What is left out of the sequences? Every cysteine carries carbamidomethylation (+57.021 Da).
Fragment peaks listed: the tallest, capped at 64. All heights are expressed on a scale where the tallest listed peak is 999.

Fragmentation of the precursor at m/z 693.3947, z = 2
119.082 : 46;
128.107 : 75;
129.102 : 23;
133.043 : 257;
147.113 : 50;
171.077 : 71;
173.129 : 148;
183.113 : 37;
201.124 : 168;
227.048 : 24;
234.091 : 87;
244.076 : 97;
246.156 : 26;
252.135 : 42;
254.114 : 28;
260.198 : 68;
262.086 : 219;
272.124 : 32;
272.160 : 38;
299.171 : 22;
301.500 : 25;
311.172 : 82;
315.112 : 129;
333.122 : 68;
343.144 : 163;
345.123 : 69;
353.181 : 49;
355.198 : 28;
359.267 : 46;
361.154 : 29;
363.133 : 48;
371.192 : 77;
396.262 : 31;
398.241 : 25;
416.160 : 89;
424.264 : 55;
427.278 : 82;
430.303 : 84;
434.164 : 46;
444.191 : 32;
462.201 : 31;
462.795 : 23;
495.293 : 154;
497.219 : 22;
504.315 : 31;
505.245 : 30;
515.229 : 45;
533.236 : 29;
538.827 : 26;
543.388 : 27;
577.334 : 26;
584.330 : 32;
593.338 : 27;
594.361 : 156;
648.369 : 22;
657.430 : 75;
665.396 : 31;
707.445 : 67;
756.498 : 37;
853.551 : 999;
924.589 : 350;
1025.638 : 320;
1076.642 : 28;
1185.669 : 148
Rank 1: VTCTAPVNIAVIK, 99%
Modifications: only the fixed ones | Molecular formula: C61H108N16O18S | Explained intensity: 82% | Cleavages seen: 11 of 12 | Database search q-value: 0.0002 | Order not shown by the fragments: V1-T2
Peak identities: 147.113 = y1; 260.198 = y2; 359.267 = y3; 430.303 = y4; 543.388 = y5; 657.430 = y6; 756.498 = y7; 853.551 = y8; 427.278 = y8++; 924.589 = y9; 462.795 = y9++; 1025.638 = y10; 1185.669 = y11; 593.338 = y11++; 201.124 = b2; 361.154 = b3; 462.201 = b4; 533.236 = b5; 129.102 = y1-H2O; 504.315 = y10-H2O++; 584.330 = y11-H2O++; 183.113 = b2-H2O; 343.144 = b3-H2O; 444.191 = b4-H2O; 515.229 = b5-H2O; 173.129 = a2; 505.245 = a5; 234.091 = int TC-CO; 244.076 = int TC-H2O; 262.086 = int TC; 299.171 = int NIA; 311.172 = int PVN; 315.112 = int CTA-H2O; 333.122 = int CTA; 345.123 = int TCT-H2O; 363.133 = int TCT; 398.241 = int VNIA; 495.293 = int PVNIA; 594.361 = int PVNIAV; 133.043 = C(cam) immonium

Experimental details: Recorded for this sample: organism: Gallus gallus; fraction: high-pH fraction 7. Enzyme: trypsin. Spectra from Q Exactive, fragmentation method HCD.